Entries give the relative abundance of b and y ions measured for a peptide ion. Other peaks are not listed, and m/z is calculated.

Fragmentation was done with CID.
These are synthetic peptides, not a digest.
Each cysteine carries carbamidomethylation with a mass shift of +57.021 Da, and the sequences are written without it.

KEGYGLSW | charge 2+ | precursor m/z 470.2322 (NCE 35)
205.0972	60	y1+
258.1448	3	b2+
268.1292	1	b5++
292.1292	62	y2+
315.1663	2	b3+
368.1872	2	b7++
405.2133	3	y3+
462.2347	25	y4+
478.2296	6	b4+
535.2511	3	b5+
625.2980	3	y5+
648.3351	77	b6+
682.3195	6	y6+
735.3672	100	b7+
811.3621	1	y7+

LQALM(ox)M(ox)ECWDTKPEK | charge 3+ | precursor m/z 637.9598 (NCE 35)
187.1077	1	y3++
242.1499	6	b2+
251.1552	1	y4++
276.1554	1	y2+
301.6790	1	y5++
313.1870	2	b3+
359.1925	1	y6++
373.2082	1	y3+
426.2711	1	b4+
452.2322	1	y7++
501.3031	1	y4+
532.2475	2	y8++
573.3065	1	b5+
596.7688	1	y9++
602.3508	3	y5+
670.2865	1	y10++
717.3777	1	y6+
720.3419	1	b6+
743.8042	4	y11++
770.3356	1	b12++
800.3462	13	y12++
835.8648	100	y13++
849.3845	1	b7+
883.3834	1	b14++
899.8940	6	y14++
903.4570	1	y7+
1009.4152	1	b8+
1063.4877	1	y8+
1195.4945	1	b9+
1310.5214	1	b10+
1339.5657	1	y10+
1411.5691	1	b11+
1486.6011	1	y11+
1539.6641	1	b12+

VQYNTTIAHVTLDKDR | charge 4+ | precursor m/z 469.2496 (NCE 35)
140.0851	1	y3+++
175.1190	1	y1+
209.6241	1	y3++
216.1221	1	y5+++
228.1343	11	b2+
267.1375	1	y4++
290.1459	1	y2+
323.6796	1	y5++
328.5138	1	y8+++
352.1928	1	y9+++
374.2034	1	y6++
389.8875	2	y10+++
391.1976	1	b3+
418.2408	1	y3+
423.5701	2	y11+++
423.7376	2	y7++
457.2527	2	y12+++
492.2671	3	y8++
495.2670	4	y13+++
505.2405	1	b4+
514.7616	1	b9++
527.7856	12	y9++
528.9509	1	b14+++
533.2678	1	y4+
549.6214	100	y14+++
564.2958	1	b10++
567.2932	1	b15+++
584.3276	14	y10++
592.3076	8	y15+++
606.2882	1	b5+
614.8196	1	b11++
634.8515	9	y11++
646.3519	1	y5+
671.3617	1	b12++
685.3754	14	y12++
707.3359	1	b6+
728.8752	1	b13++
742.3968	3	y13++
747.3995	1	y6+
792.9227	1	b14++
820.4199	1	b7+
846.4680	1	y7+
1028.5160	1	b9+
1054.5640	1	y9+

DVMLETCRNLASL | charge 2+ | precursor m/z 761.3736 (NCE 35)
215.1026	1	b2+
219.1339	3	y2+
290.1711	4	y3+
337.2032	1	y6++
346.1431	3	b3+
403.2551	2	y4+
417.2185	1	y7++
459.2272	4	b4+
503.2282	2	b8++
517.2980	7	y5+
532.2637	3	y9++
560.2497	10	b9++
588.2698	8	b5+
616.7917	37	b10++
652.3103	100	b11++
654.3259	9	y11++
673.3992	12	y6+
689.3174	5	b6+
695.8263	75	b12++
703.8602	18	y12++
833.4298	4	y7+
849.3481	3	b7+
934.4775	7	y8+
1005.4492	5	b8+
1063.5200	6	y9+
1119.4922	5	b9+
1176.6041	4	y10+
1232.5762	20	b10+
1303.6133	22	b11+
1307.6447	1	y11+
1390.6454	1	b12+
1406.7130	1	y12+

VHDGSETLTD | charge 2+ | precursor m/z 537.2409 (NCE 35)
235.0925	29	y2+
237.1346	2	b2+
313.1324	1	b6++
348.1765	3	y3+
352.1616	1	b3+
363.6563	1	b7++
409.1830	1	b4+
420.1983	8	b8++
449.2242	15	y4+
470.7222	100	b9++
487.7067	1	y9++
496.2150	2	b5+
578.2668	1	y5+
625.2576	6	b6+
665.2988	2	y6+
722.3203	1	y7+
726.3053	8	b7+
837.3472	1	y8+
839.3893	54	b8+
940.4371	8	b9+
974.4061	1	y9+

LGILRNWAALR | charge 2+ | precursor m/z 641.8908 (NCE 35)
277.1947	1	b5++
284.1969	59	b3+
288.2030	1	y2+
359.2401	1	y3+
397.2809	34	b4+
427.2558	2	b7++
430.2773	1	y4+
443.7539	7	y7++
498.2929	2	b9++
500.2960	35	y8++
554.8349	1	b10++
585.3488	1	y10++
616.3566	1	y5+
730.3995	1	y6+
886.5006	100	y7+
924.5414	1	b8+
995.5785	1	b9+
999.5847	49	y8+
1108.6626	14	b10+
1112.6687	1	y9+
1169.6902	1	y10+

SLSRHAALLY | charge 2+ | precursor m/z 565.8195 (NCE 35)
182.0812	8	y1+
201.1234	2	b2+
288.1554	1	b3+
291.1613	1	b5++
295.1652	10	y2+
344.1949	1	y6++
362.1985	13	b7++
408.2493	2	y3+
418.7405	46	b8++
422.2454	1	y7++
444.2565	14	b4+
465.7614	21	y8++
475.2825	100	b9++
479.2864	2	y4+
522.3035	3	y9++
550.3235	1	y5+
581.3154	2	b5+
652.3525	6	b6+
687.3824	5	y6+
723.3896	9	b7+
836.4737	20	b8+
843.4835	1	y7+
930.5156	3	y8+
949.5578	10	b9+

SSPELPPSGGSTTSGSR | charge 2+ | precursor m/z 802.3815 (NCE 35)
262.1510	1	y2+
272.1241	1	b3+
319.1725	1	y3+
376.6803	1	y8++
401.1667	3	b4+
405.1910	1	y9++
406.2045	1	y4+
448.7070	1	y10++
497.2334	3	y11++
507.2521	1	y5+
514.2507	20	b5+
545.7598	37	y12++
602.3018	5	y13++
608.2998	1	y6+
611.3035	1	b6+
695.3318	1	y7+
715.3495	37	y15++
752.3533	2	y8+
795.3883	1	b8+
809.3748	1	y9+
852.4098	1	b9+
896.4068	1	y10+
909.4312	1	b10+
993.4596	5	y11+
996.4633	1	b11+
1090.5123	100	y12+
1097.5110	1	b12+
1198.5586	1	b13+
1203.5964	3	y13+
1285.5907	1	b14+
1332.6390	1	y14+
1342.6121	1	b15+
1429.6442	1	b16+
1429.6918	1	y15+

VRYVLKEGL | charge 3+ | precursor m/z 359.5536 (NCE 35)
132.1019	3	y1+
189.1234	1	y2+
210.1237	1	b3++
223.6341	1	y4++
256.1768	6	b2+
259.6579	17	b4++
280.1761	28	y5++
316.2000	28	b5++
318.1660	3	y3+
329.7103	5	y6++
380.2474	1	b6++
411.2420	3	y7++
419.2401	20	b3+
444.7687	6	b7++
446.2609	67	y4+
473.2794	36	b8++
489.2926	11	y8++
518.3085	42	b4+
559.3450	100	y5+
631.3926	6	b5+
658.4134	1	y6+
759.4875	1	b6+
821.4767	1	y7+

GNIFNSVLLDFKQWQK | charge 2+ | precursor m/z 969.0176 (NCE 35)
275.1714	1	y2+
285.1557	2	b3+
432.2242	3	b4+
461.2507	12	y3+
546.2671	6	b5+
589.3093	17	y4+
603.3375	3	y9++
633.2991	8	b6+
696.3877	6	y11++
717.4042	16	y5+
732.3675	5	b7+
753.4092	13	y12++
826.9434	33	y13++
845.4516	10	b8+
864.4727	70	y6+
883.4854	21	y14++
895.9648	12	b15++
940.5069	36	y15++
958.5356	13	b9+
979.4996	41	y7+
1073.5626	14	b10+
1092.5836	51	y8+
1205.6677	100	y9+
1220.6310	10	b11+
1304.7361	24	y10+
1348.7260	5	b12+
1391.7682	26	y11+
1476.7845	18	b13+
1505.8110	27	y12+
1652.8795	12	y13+
1662.8639	15	b14+
1790.9225	10	b15+